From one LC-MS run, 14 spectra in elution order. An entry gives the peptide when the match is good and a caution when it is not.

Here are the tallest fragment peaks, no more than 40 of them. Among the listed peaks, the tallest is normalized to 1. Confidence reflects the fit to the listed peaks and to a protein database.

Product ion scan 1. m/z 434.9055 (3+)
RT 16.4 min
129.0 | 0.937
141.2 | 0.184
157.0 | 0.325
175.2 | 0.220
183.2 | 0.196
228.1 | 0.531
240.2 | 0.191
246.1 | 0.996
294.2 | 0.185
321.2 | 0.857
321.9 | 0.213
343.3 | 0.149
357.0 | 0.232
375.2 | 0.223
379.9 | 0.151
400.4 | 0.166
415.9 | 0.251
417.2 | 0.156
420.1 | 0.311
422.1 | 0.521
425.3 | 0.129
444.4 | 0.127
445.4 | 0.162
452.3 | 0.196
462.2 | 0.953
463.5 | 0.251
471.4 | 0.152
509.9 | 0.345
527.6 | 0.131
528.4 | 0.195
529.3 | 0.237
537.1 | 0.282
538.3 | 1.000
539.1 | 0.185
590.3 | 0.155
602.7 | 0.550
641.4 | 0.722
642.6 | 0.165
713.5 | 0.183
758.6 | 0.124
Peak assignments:
- 157.0: y1-H2O
- 175.2: y1
- 228.1: b2 or y2-H2O
- 246.1: y2
- 375.2: y3
- 400.4: b3
- 452.3: y8++
- 462.2: y4
- 471.4: b4
- 529.3: b9++ or y9-H2O++
- 538.3: y9++
- 590.3: y5
- 602.7: y10++
- 713.5: b6
Proposed sequence: VKD(cam)ALEKSEAR (30%); else (cam)-VKDALEKSEAR (20%); else VKDALE(cam)KSEAR (10%); else VK(cam)DALEKSEAR (10%); else none of these (30%)

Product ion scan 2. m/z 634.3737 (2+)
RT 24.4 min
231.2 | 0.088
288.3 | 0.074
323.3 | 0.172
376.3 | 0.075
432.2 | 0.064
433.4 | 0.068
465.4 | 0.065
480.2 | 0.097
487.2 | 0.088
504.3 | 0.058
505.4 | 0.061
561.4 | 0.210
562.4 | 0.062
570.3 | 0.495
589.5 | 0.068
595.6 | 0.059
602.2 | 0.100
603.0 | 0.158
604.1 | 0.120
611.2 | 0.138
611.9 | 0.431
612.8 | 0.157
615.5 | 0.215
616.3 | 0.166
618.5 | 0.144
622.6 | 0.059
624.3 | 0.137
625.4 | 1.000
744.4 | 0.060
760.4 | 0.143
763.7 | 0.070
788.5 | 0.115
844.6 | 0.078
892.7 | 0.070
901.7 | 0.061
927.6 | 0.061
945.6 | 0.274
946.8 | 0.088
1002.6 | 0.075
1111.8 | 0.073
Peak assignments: -
Proposed sequence: none found

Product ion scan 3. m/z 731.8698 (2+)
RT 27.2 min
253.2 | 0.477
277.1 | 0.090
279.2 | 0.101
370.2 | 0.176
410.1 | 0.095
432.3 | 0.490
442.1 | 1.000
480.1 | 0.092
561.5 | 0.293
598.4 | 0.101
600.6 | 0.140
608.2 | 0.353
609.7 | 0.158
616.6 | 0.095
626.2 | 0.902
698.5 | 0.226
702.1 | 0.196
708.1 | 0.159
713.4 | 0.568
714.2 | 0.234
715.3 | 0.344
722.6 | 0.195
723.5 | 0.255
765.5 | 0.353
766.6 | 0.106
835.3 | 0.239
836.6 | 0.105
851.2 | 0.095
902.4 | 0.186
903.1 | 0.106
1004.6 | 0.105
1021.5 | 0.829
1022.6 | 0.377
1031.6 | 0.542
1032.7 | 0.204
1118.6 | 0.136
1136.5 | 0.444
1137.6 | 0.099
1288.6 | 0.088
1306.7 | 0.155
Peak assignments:
- 432.3: y4
- 442.1: b3
- 561.5: y5
- 698.5: y6
- 765.5: b5
- 766.6: b5 M+1
- 835.3: y7
- 902.4: b6
- 1004.6: y8-NH3
- 1021.5: y8
- 1022.6: y8 M+1
- 1031.6: b7
- 1032.7: b7 M+1
- 1136.5: y9
- 1137.6: y9 M+1
- 1288.6: b10
Proposed sequence: (cam)-LRDWHHEVSAR (70%); else none of these (30%)

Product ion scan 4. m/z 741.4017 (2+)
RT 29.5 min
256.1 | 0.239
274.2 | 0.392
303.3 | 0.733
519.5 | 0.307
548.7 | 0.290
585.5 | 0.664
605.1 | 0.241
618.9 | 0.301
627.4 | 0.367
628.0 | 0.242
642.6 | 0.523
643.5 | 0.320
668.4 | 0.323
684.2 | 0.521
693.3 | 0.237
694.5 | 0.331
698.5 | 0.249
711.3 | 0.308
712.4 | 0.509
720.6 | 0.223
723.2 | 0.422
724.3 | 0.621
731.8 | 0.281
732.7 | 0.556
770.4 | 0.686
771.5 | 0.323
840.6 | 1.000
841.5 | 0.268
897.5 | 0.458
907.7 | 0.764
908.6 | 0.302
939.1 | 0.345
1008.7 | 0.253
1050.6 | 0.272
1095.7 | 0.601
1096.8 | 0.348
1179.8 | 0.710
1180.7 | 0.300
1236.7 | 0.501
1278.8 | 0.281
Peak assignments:
- 256.1: b3-H2O
- 274.2: b3
- 548.7: y9++
- 585.5: y5
- 605.1: y10++
- 618.9: b11++
- 684.2: y12++
- 712.4: b7
- 732.7: prec-H2O++
- 770.4: y6
- 771.5: y6 M+1
- 897.5: b8
- 907.7: y7
- 908.6: y7 M+1
- 1008.7: y8
- 1095.7: y9
- 1096.8: y9 M+1
- 1236.7: b11
Proposed sequence: DSALSTHK(cam)PIEVK (45%); else DSALSTHKPIE(cam)VK (25%); else none of these (30%)

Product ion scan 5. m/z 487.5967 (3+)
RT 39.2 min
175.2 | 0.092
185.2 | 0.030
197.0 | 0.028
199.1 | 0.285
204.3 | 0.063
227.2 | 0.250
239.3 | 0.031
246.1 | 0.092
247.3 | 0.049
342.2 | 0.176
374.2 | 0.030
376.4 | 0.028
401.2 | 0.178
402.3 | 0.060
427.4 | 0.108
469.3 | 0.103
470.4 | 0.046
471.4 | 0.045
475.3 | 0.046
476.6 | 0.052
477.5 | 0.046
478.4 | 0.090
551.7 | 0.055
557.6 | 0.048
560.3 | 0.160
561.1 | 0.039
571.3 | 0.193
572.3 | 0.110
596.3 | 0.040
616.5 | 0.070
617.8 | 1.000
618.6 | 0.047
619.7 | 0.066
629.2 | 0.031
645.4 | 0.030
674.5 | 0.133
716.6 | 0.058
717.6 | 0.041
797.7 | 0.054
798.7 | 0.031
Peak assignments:
- 199.1: a2
- 204.3: y2
- 227.2: b2
- 342.2: b3
- 401.2: b7++
- 476.6: y8++
- 560.3: y10++
- 617.8: y11++
- 674.5: y12++
Proposed sequence: ILDPAYQVDK(cam)GGK (45%); else ILDPAYQVD(cam)KGGK (15%); else ILDPAYQVDKGGK(cam) (10%); else none of these (30%)

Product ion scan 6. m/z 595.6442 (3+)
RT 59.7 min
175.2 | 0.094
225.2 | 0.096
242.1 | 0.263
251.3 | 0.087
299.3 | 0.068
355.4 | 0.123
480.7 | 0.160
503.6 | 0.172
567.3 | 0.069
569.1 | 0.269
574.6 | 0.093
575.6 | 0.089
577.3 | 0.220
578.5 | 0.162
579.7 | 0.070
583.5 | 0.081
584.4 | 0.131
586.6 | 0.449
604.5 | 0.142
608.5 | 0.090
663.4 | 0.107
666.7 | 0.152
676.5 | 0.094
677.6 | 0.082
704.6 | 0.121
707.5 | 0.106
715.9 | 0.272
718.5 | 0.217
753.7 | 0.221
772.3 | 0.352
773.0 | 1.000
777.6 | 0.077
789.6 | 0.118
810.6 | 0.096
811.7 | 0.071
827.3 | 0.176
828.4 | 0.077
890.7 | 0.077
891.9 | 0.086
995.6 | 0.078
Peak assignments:
- 175.2: y1
- 251.3: a2
- 604.5: y5
- 663.4: b5
- 676.5: b12-H2O++
- 718.5: y6
- 789.6: y7
- 810.6: b6
- 827.3: y14++
Proposed sequence: MFDRIFGQ(deam)ANTSLKR (60%); else MFDRIFGQANTSLKR selected as M+1 (10%); else MFDRIFGQAN(deam)TSLKR (10%); else none of these (20%)

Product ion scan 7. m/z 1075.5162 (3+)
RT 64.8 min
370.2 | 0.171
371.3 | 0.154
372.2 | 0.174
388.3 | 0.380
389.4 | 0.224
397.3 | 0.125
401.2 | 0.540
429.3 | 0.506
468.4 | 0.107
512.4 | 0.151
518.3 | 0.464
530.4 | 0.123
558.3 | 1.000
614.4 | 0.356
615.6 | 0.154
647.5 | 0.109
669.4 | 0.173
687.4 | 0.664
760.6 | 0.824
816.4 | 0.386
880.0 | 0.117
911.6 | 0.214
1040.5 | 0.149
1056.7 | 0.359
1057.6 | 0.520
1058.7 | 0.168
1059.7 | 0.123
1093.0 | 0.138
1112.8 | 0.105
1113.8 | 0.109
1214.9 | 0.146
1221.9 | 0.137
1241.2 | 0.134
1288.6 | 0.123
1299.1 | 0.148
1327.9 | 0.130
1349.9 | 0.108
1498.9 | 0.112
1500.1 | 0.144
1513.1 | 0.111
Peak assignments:
- 370.2: y3-H2O
- 388.3: y3
- 614.4: y5
- 615.6: y5 M+1
- 1056.7: y19++
- 1113.8: b11
- 1214.9: y10
- 1327.9: y11
Proposed sequence: (carb)-AQKEEAAEAAAPASQNGDDLENLEDPEKLK (35%); else none of these (65%)

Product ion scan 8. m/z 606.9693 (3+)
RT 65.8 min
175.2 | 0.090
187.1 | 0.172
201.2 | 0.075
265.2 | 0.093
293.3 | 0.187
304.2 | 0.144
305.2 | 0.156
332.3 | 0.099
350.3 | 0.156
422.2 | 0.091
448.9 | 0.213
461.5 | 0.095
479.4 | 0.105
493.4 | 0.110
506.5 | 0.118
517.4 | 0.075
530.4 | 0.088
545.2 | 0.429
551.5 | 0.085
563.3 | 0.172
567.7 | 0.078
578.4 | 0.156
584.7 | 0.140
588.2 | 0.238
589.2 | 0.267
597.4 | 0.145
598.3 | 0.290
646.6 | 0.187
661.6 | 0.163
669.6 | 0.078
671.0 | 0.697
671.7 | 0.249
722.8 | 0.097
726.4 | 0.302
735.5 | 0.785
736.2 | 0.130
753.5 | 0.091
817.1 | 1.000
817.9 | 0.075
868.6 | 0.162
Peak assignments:
- 175.2: y1
- 187.1: b2
- 332.3: b3-H2O or y8-H2O+++
- 350.3: b3
- 448.9: y7++
- 479.4: b4
- 506.5: y8++
- 517.4: y4
- 545.2: y13+++
- 578.4: b10-H2O++
- 646.6: y5
- 671.0: y11++
- 735.5: y12++
- 817.1: y13++
Proposed sequence: N(deam)AYEESLDHLETLKR (95%)
Precursor error: +3.6 ppm

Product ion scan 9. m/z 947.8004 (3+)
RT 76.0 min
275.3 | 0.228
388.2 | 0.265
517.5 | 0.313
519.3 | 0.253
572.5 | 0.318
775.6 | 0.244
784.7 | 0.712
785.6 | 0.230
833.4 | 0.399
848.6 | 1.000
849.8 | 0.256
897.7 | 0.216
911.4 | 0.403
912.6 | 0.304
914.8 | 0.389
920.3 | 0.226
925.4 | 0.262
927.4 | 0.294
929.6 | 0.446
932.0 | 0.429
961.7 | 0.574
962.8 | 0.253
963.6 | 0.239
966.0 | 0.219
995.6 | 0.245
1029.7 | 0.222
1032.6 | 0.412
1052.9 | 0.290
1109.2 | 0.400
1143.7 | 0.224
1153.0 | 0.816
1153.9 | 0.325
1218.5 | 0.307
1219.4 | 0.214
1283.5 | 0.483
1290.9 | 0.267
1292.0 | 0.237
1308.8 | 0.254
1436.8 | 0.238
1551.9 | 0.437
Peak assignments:
- 275.3: y2
- 388.2: b3-H2O
- 519.3: b4-H2O
- 833.4: b7-H2O
- 848.6: y7
- 961.7: y8
- 962.8: y8 M+1
- 995.6: y17++
- 1032.6: y9
- 1109.2: y19++
- 1143.7: y10-NH3 or y20-H2O++
- 1153.0: y20++
- 1218.5: y21++
- 1436.8: b12
- 1551.9: b13
Proposed sequence: EFEMSNLQSKIEDEQALGM(ox)QLQKK selected as M+1 (75%); else EFEMSNLQSKIEDEQ(deam)ALGM(ox)QLQKK (10%); else none of these (15%)

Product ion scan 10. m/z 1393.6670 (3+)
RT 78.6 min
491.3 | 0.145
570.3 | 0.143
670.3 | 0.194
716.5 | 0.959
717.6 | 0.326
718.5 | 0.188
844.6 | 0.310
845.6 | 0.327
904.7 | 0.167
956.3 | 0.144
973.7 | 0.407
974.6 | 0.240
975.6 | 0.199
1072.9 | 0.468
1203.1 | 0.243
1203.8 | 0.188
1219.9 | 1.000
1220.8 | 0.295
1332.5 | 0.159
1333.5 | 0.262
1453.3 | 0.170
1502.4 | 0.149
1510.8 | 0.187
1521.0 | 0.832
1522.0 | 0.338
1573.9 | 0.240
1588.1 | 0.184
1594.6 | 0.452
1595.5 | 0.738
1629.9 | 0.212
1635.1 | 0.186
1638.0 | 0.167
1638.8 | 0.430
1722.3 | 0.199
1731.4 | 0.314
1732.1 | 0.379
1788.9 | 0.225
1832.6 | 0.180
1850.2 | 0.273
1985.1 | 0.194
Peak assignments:
- 491.3: y5
- 716.5: y7
- 717.6: y7 M+1
- 844.6: y8
- 904.7: b8
- 973.7: y9
- 974.6: y9 M+1
- 1072.9: y10
- 1203.1: y22++
- 1219.9: y11
- 1220.8: y11 M+1
- 1510.8: y28++
- 1521.0: y14
- 1522.0: y14 M+1
- 1638.8: y31++
- 1731.4: y33++
Proposed sequence: DSEWSLGESPAGGEEQDKQN(deam)ANSQLSTLFVEKPQTGSVK (20%); else DSEWSLGESPAGGEEQDKQNAN(deam)SQLSTLFVEKPQTGSVK (20%); else DSEWSLGESPAGGEEQDKQ(deam)NANSQLSTLFVEKPQTGSVK (10%); else DSEWSLGESPAGGEEQDKQNANSQ(deam)LSTLFVEKPQTGSVK (10%); else none of these (40%)

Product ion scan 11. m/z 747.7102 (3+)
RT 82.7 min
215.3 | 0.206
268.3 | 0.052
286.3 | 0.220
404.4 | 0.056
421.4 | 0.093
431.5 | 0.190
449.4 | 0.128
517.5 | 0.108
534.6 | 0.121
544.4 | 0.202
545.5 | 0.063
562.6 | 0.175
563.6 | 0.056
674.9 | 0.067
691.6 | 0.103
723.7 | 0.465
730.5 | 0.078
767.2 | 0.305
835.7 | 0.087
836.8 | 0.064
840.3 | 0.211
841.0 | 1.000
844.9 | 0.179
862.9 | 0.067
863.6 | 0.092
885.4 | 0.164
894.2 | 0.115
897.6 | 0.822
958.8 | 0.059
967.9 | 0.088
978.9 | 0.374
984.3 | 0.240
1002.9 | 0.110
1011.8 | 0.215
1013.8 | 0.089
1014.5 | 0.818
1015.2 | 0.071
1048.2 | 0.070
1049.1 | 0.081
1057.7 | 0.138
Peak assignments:
- 215.3: b2
- 268.3: b3-H2O
- 286.3: b3
- 421.4: a4
- 431.5: b4-H2O
- 449.4: b4
- 517.5: y11++
- 544.4: b5-H2O or y12-NH3++
- 562.6: b5
- 563.6: b5 M+1
- 691.6: b6-H2O
- 723.7: y17++
- 767.2: y18++
- 978.9: y21++
- 1014.5: y22++
- 1048.2: b23++
Proposed sequence: TLAYLFSGAAAAAEAESGGGGGK(cam)K (20%); else TLAYLFSGAAAAAEAE(cam)SGGGGGKK (10%); else TLAYLFSGAAAAAE(cam)AESGGGGGKK (10%); else none of these (60%)

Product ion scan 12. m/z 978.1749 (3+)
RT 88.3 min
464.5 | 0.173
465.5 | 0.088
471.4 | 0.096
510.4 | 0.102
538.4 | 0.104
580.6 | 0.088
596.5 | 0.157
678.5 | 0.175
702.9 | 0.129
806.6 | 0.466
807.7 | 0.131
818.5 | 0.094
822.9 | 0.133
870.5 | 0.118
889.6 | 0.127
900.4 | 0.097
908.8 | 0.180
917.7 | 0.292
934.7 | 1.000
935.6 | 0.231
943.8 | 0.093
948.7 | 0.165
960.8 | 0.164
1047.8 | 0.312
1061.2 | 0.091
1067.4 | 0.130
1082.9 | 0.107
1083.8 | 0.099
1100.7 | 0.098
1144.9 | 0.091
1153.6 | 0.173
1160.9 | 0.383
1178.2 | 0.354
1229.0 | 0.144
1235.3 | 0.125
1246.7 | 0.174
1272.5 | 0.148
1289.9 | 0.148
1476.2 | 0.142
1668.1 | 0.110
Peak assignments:
- 464.5: y4
- 678.5: y6
- 806.6: y7
- 807.7: y7 M+1
- 822.9: b13++
- 870.5: b7-H2O
- 934.7: y8
- 935.6: y8 M+1
- 943.8: b15++
- 1047.8: y9
- 1100.7: b9
- 1160.9: y10
- 1235.3: b20++
- 1272.5: y21++
- 1289.9: y11
Proposed sequence: FLEQQNQVLQTKWELLQQVDTSTR (80%); else FLEQQNQVLQTKWELLQQVN(deam)TSTR (5%)

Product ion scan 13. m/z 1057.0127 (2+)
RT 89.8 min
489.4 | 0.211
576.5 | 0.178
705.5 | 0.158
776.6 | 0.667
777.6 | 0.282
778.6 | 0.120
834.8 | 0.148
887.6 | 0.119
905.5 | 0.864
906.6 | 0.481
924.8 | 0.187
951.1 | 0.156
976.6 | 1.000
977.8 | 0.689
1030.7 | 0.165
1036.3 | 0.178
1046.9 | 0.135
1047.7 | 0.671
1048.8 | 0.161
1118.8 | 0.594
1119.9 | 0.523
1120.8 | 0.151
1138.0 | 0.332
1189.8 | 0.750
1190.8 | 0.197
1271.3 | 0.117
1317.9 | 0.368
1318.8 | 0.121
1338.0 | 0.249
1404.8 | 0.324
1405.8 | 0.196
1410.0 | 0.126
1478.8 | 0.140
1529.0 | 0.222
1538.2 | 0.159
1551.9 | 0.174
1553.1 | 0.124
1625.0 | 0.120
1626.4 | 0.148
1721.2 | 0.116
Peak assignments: -
Proposed sequence: unknown

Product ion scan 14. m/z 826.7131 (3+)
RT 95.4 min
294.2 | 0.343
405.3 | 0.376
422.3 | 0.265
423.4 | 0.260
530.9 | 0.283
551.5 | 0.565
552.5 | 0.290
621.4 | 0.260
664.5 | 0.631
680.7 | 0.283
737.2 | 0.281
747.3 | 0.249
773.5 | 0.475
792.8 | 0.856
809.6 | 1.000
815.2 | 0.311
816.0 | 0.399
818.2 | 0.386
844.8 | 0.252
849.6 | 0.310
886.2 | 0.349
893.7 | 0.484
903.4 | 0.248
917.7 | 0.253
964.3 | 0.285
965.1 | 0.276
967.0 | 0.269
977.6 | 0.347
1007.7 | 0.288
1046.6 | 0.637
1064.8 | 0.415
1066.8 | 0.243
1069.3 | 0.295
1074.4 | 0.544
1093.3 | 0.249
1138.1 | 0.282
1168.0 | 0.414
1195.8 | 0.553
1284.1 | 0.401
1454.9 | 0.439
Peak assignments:
- 294.2: y2
- 551.5: y4
- 664.5: y5
- 792.8: y6
- 893.7: y7
- 977.6: b10
- 1064.8: b11
- 1093.3: b20++
- 1195.8: b12
Proposed sequence: (cam)-AGAEGSSNVFSMFDQTQIQEFK (50%); else AGAEGSSNVFSM(cam)FDQTQIQEFK (10%); else AGAEGSSNVFSMFD(cam)QTQIQEFK (10%); else none of these (30%)

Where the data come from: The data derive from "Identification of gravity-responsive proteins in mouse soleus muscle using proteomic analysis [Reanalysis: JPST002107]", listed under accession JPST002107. Sample species: Mus musculus. Digested with trypsin. Spectra were recorded on LTQ Orbitrap Elite using CID fragmentation. Low-resolution MS/MS; allow 0.5 m/z on fragment masses.